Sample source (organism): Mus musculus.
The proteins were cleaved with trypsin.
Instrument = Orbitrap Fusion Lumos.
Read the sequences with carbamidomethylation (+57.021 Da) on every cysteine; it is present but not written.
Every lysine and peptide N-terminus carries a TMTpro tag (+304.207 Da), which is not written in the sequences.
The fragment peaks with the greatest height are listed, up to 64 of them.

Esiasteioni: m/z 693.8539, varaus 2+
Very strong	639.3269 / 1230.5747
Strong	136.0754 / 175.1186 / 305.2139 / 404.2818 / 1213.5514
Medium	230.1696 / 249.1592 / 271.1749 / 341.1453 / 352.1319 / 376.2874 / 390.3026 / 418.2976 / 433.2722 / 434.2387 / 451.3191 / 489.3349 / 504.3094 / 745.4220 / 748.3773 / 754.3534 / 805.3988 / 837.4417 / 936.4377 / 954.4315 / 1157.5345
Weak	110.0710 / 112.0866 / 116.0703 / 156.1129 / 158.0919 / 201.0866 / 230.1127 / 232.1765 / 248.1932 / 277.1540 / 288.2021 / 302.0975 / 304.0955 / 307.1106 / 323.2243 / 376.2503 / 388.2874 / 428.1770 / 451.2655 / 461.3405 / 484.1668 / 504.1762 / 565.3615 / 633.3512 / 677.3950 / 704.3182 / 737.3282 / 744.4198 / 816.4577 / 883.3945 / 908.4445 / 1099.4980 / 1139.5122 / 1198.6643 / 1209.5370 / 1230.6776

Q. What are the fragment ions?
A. y1 +R at 175.1186 | y2 +I at 288.2021 | y3 +Y at 451.2655 | y5 +GM at 639.3269 | y6 +N[+0.9840] at 754.3534 | y7 +E at 883.3945 | y8 +A at 954.4315 | b1 +Q at 433.2722 | b2 +A at 504.3094 | b3 +E at 633.3512 | b4 +N[+0.9840] at 748.3773 | b5 +G at 805.3988 | b6 +M at 936.4377 | b7 +Y at 1099.4980 | y1-17 at 158.0919 | y2-17 at 271.1749 | y3-17 at 434.2387 | y6-17 at 737.3282 | a6 at 908.4445 | internal EN[+0.9840]G at 302.0975 | internal N[+0.9840]GM at 304.0955 | internal GMY at 352.1319 | imm. R-17 at 112.0866 | imm. Y at 136.0754 | cleaved tag at 305.2139

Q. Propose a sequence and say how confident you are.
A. QAEN[+0.9840]GMYIR (99%)